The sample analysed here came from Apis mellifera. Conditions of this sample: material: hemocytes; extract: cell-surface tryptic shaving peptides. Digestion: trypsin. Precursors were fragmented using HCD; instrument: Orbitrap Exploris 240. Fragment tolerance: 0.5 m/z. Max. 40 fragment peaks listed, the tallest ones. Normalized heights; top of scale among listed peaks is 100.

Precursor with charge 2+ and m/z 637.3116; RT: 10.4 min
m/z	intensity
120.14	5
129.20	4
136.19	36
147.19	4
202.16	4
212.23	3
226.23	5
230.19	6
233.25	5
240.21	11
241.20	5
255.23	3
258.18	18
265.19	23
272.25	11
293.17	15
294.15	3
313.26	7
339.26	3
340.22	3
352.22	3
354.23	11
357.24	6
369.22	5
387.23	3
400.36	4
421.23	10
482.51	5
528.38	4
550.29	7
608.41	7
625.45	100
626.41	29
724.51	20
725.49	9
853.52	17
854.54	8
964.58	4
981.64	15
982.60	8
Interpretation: YEQEVPQQPR
ID confidence: confident, 99%
Lower-ranked matches: nothing close
Modifications: none
Mass error: -1.0 ppm
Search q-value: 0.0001
Protein: Protein YIF1 (LOC551459, A0A7M7GMV2)
Position in protein: 156-165
Neutral mass: 1272.609 Da
Ions assigned:
  272.25 y2
  400.36 y3
  528.38 y4
  625.45 y5
  313.26 y5 2+
  724.51 y6
  853.52 y7
  981.64 y8
  293.17 b2
  421.23 b3
  550.29 b4
  255.23 y2-NH3
  608.41 y5-NH3
  964.58 y8-NH3
  265.19 a2
  626.41 y5 iso1
  725.49 y6 iso1
  854.54 y7 iso1
  982.60 y8 iso1